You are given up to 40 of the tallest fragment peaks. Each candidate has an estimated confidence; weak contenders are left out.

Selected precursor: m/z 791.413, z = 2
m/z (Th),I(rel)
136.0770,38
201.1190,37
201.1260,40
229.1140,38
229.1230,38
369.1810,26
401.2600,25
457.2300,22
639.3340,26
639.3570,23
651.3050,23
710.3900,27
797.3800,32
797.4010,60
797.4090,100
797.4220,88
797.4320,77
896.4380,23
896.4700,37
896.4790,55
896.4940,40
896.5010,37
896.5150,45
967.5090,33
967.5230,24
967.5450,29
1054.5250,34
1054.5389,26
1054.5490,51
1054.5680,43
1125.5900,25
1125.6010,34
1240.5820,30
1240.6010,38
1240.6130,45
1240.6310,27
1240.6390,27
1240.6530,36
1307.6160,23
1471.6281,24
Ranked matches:
1. DLLDASAVSATSRYI | 99%
PTMs: none | Monoisotopic mass: 1580.8046 Da | Explained intensity: 32% | Bond coverage: 9 of 14 | Source protein: Syntaxin-10 (STX10, O60499) | Organism: Homo sapiens
Interpreted peaks: 639.3570 = y5, 710.3900 = y6, 797.4090 = y7, 896.4790 = y8, 967.5230 = y9, 1054.5490 = y10, 1125.5900 = y11, 1240.6130 = y12, 229.1140 = b2, 457.2300 = b4, 201.1260 = a2, 136.0770 = Imm-Y

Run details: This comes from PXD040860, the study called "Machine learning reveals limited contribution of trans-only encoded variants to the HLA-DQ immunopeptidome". Source species: Homo sapiens. Sample details: run type: fraction series; strain: IHW09090; material: HLA-homozygous B lymphoblastoid cells; medium: RPMI with 15% fetal bovine serum and sodium pyruvate; extract: HLA-DQ-bound peptides (SPVL3 antibody affinity eluate); fraction: RP-HPLC fraction 23. The experiment did not involve protease digestion of the sample. MS instrument: TripleTOF 5600.